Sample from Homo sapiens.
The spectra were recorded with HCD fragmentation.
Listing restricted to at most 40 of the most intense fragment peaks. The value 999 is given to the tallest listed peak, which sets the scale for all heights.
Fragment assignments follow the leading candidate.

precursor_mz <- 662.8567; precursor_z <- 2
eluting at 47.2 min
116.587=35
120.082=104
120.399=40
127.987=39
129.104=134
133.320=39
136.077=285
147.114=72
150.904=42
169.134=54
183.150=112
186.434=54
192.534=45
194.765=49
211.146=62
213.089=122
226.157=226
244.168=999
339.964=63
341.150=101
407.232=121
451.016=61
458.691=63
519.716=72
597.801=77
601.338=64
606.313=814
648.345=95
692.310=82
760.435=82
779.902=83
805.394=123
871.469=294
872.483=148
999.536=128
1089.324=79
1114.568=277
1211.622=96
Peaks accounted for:
120.08 → immonium F
129.10 → y1-18
136.08 → immonium Y
147.11 → y1
183.15 → a2
211.15 → b2
213.09 → PD internal
226.16 → y2-18
244.17 → y2
341.15 → PDQ internal
407.23 → y3
597.80 → y10-17^2+
606.31 → y10^2+
692.31 → PDQGFF internal
805.39 → b7
871.47 → y7
999.54 → y8
1114.57 → y9
1211.62 → y10
Peptide matches:
  LPDQGFFLYPK [firm, 99%]
Modifications: none | Calculated mass: 1323.6863 Da | Backbone bonds with an ion: 8 of 10 | Source protein: Growth/differentiation factor 3 (GDF3, Q9NR23) | Observed mass: 1323.699 Da